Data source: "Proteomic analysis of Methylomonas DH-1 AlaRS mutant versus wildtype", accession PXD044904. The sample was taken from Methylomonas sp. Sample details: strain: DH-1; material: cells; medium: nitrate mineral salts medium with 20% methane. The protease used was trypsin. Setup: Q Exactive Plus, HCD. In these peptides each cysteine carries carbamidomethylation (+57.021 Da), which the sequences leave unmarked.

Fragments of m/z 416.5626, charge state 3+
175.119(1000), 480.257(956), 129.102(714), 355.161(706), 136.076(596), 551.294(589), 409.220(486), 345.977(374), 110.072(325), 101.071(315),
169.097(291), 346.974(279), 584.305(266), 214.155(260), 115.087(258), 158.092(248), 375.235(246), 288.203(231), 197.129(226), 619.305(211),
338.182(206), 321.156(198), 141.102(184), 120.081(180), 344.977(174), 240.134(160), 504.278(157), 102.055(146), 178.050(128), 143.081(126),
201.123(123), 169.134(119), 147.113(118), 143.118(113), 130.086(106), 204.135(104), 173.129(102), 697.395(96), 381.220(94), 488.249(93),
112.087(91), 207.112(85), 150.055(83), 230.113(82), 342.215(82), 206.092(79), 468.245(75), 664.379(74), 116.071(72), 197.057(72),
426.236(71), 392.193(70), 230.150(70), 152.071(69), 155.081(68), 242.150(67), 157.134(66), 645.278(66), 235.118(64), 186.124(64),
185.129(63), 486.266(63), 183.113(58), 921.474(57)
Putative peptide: TKPAADIAAAYR - 50% / TKPAADLAAAYR - 50%
I/L variants: identical fragment masses.
Measured neutral mass: 1246.666 Da
Identified fragments (top candidate):
R-NH3 immonium	112.09
Y immonium	136.08
y1-NH3	158.09
y1	175.12
b2	230.15
internal PAA	240.13
y2-NH3	321.16
y2	338.18
internal PAAD	355.16
y3-NH3	392.19
y3	409.22
internal PAADI	468.25
y4	480.26
y5	551.29
b6	584.31
y6	664.38
b7	697.40
y9	921.47